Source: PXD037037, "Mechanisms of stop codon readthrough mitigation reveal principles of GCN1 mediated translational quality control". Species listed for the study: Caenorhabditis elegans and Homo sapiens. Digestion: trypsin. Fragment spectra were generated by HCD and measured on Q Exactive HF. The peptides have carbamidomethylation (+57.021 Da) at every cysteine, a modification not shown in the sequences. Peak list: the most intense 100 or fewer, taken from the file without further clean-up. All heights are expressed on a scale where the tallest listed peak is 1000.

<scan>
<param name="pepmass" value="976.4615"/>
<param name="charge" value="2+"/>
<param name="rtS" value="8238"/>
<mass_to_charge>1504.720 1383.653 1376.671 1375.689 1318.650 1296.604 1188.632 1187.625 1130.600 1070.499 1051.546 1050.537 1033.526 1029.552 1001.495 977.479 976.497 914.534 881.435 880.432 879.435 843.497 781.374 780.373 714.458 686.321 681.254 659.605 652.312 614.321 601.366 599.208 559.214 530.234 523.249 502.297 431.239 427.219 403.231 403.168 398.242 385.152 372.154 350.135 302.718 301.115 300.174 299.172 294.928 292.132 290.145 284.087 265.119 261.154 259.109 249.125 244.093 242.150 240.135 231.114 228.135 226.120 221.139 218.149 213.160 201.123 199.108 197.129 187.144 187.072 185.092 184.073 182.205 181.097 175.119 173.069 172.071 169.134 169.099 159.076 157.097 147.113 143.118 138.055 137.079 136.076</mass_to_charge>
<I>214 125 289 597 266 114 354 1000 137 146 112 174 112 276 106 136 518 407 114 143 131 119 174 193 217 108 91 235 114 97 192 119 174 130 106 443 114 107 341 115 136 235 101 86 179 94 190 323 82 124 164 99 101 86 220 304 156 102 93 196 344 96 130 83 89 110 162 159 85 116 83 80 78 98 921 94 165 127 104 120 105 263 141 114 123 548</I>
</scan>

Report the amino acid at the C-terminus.
Arginine [R].

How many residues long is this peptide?
Residue count: 18.

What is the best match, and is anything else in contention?
EFGNEGMGTDAELVVLDR
Probability correct: 0.99

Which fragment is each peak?
175.119: y1
290.145: y2
403.231: y3
502.297: y4
601.366: y5
714.458: y6
843.497: y7
914.534: y8
1029.552: y9
1130.600: y10
1187.625: y11
1318.650: y12
1375.689: y13
1504.720: y14
259.109: b2-H2O
559.214: b5-H2O
249.125: a2
159.076: int GT
172.071: int GN
187.072: int EG
213.160: int LV
244.093: int NE
301.115: int GNE
1188.632: y11 isotope

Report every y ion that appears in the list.
y1, y2, y3, y4, y5, y6, y7, y8, y9, y10, y11, y12, y13 and y14.

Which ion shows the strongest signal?
Peak m/z 1187.625 -> y11: the last 11 residues (GTDAELVVLDR), charge 1+.

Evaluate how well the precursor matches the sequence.
The deviation from the calculated m/z of 976.4569 is +4.7 ppm.

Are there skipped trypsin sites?
No.